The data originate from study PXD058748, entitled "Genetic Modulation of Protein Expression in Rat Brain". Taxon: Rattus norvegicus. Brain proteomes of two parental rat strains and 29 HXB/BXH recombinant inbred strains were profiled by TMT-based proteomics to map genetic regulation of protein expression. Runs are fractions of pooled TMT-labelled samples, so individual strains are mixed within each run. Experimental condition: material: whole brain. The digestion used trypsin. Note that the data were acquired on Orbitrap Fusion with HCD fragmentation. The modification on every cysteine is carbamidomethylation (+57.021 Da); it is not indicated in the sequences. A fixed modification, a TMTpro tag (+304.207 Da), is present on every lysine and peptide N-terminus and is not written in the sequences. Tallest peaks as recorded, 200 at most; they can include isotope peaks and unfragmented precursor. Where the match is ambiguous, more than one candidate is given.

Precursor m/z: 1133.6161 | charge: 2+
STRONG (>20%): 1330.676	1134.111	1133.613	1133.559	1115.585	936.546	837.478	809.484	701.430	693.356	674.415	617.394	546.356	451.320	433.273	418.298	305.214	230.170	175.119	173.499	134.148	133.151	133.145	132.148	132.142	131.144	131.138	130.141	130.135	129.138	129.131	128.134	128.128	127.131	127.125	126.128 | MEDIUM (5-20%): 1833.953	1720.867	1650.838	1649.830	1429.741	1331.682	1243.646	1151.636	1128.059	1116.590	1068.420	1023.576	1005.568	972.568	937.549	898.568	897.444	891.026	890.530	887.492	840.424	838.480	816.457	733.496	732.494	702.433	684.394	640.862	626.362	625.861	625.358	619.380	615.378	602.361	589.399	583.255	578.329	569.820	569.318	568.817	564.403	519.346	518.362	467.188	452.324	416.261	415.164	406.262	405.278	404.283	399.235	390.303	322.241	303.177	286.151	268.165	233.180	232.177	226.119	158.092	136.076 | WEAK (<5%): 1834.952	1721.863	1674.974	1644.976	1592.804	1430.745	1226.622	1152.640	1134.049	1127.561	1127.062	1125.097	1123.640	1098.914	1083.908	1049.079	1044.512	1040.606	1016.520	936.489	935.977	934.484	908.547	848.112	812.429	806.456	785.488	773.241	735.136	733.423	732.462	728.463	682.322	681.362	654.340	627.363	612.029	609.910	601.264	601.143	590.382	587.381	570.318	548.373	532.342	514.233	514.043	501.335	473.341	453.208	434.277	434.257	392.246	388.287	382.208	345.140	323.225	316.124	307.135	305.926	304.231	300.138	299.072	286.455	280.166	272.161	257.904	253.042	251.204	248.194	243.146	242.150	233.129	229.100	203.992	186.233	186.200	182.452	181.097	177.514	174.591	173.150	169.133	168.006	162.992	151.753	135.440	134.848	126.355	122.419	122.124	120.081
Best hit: QIAGYVSQPMADVSVLQR
Confidence in the match: 99%
Modifications: only the fixed ones; Error: +2.8 ppm; Explained intensity: 74%; Backbone bonds with an ion: 15 of 17; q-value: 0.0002; Taxon: Rattus norvegicus; Observed mass: 2265.218 Da
Identified fragments: 175.119 y1 | 303.177 y2 | 416.261 y3 | 602.361 y5 | 701.430 y6 | 816.457 y7 | 887.492 y8 | 1115.585 y10 | 1243.646 y11 | 1330.676 y12 | 1429.741 y13 | 1592.804 y14 | 1649.830 y15 | 1720.867 y16 | 1833.953 y17 | 433.273 b1 | 546.356 b2 | 617.394 b3 | 674.415 b4 | 837.478 b5 | 936.546 b6 | 1023.576 b7 | 1151.636 b8 | 158.092 y1-NH3 | 286.151 y2-NH3 | 399.235 y3-NH3 | 1226.622 y11-NH3 | 1005.568 b7-H2O | 405.278 a1 | 518.362 a2 | 589.399 a3 | 809.484 a5 | 908.547 a6 | 1123.640 a8 | 1125.097 prec-NH3²⁺ | 1133.613 prec²⁺ | 226.119 internal QP | 229.100 internal PM | 242.150 internal LQ | 300.138 internal PMA | 415.164 internal PMAD | 514.233 internal PMADV | 601.264 internal PMADVS | 136.076 imm Y | 305.214 tag ion | 126.128 tag reporter | 127.125 tag reporter | 127.131 tag reporter | 128.128 tag reporter | 128.134 tag reporter | 129.131 tag reporter | 129.138 tag reporter | 130.135 tag reporter | 130.141 tag reporter | 131.138 tag reporter | 131.144 tag reporter | 132.142 tag reporter | 132.148 tag reporter | 133.145 tag reporter | 133.151 tag reporter | 134.148 tag reporter | 434.277 b1 13C | 702.433 y6 13C | 838.480 b5 13C | 937.549 b6 13C | 1116.590 y10 13C | 1134.111 prec²⁺ 13C | 1152.640 b8 13C | 1331.682 y12 13C | 1430.745 y13 13C | 1650.838 y15 13C | 1721.863 y16 13C | 1834.952 y17 13C